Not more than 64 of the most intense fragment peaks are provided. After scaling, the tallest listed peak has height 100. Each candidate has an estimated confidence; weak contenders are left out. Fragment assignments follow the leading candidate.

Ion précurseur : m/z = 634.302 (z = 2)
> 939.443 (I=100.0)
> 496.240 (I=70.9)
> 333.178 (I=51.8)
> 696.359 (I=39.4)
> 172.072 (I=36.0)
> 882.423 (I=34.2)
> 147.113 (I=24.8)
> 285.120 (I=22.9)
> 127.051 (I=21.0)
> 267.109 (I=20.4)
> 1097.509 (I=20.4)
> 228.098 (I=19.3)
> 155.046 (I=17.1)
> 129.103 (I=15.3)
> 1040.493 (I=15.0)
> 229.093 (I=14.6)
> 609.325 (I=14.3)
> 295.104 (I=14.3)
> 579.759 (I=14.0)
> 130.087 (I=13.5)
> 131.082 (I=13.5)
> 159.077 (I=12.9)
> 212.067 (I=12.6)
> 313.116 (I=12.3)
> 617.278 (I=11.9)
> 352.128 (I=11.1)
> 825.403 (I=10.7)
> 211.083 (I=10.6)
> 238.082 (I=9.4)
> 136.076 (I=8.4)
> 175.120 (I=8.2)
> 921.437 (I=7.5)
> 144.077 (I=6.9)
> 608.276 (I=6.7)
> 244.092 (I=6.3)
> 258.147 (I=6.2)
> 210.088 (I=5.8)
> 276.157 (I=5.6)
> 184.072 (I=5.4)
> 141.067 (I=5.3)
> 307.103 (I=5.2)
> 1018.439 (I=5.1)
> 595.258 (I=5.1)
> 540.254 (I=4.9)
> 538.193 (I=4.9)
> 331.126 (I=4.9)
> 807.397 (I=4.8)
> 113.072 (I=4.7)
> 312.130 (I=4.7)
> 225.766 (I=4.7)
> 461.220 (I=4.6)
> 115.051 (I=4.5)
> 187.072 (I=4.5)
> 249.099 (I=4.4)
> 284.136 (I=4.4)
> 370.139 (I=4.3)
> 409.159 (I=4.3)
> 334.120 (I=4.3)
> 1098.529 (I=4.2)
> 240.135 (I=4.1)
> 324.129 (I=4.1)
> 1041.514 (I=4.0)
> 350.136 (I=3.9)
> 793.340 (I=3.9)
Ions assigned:
115.051 GG internal
129.103 y1-18
130.087 y1-17
136.076 immonium Y
147.113 y1
155.046 b2-18
159.077 GE-28 internal
187.072 GE internal
244.092 GGE internal
258.147 y2-18
276.157 y2
312.130 b3-17
331.126 GGES internal
333.178 y3
350.136 YGE internal
461.220 y9-18(2+)
496.240 y4
609.325 y5
696.359 y6
807.397 y7-18
825.403 y7
882.423 y8
921.437 y9-18
939.443 y9
Hits:
  DGRGGESIYGEK | 99%
PTMs: none
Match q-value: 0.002
Residues whose order the peaks leave open: D1-R3

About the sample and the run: The protease used was trypsin. Ion dissociation was performed by HCD.